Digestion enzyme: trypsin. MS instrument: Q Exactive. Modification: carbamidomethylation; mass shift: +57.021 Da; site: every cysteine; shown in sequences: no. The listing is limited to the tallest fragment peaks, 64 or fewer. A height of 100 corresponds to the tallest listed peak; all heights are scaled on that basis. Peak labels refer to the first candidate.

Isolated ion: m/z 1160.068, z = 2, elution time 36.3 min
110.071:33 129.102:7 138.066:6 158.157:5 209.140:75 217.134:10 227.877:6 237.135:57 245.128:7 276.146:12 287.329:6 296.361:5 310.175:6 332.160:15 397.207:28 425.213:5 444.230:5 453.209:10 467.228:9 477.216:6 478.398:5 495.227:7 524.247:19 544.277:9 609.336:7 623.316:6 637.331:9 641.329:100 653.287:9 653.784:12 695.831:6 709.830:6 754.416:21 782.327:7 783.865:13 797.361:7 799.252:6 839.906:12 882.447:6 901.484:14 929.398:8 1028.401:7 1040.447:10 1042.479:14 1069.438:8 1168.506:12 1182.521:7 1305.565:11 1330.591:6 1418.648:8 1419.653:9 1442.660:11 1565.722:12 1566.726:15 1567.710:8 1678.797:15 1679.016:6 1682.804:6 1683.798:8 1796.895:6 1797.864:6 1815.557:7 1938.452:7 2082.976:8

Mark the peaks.
mz,ion
641.329,y5
209.140,a2
237.135,b2
110.071,Imm-H
397.207,y3
754.416,y6
524.247,b5
1566.726,b13 iso1
332.160,int PFS
1678.797,b14
901.484,y7
653.784,b11²⁺ iso1
839.906,b14²⁺
1565.722,b13
1168.506,b10
1305.565,b11
1040.447,b9
453.209,b4
217.134,int PF-CO
637.331,b6
653.287,b11²⁺
1419.653,b12 iso1
544.277,y4
1418.648,b12
1683.798,y13 iso1
245.128,int PF
797.361,b7
129.102,y1-H2O
495.227,int PFSY
609.336,a6
310.175,y2
623.316,y5-H2O
709.830,b12²⁺
1682.804,y13
425.213,a4

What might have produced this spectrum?
HVSEAICNEQHLFLPFSYK
Estimated confidence: 0.99

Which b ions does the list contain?
b2, b4, b5, b6, b7, b9, b10, b11, b12, b13 and b14.

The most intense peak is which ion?
The signal at m/z 641.329 corresponds to y5, namely the last 5 residues (PFSYK), charge 1+.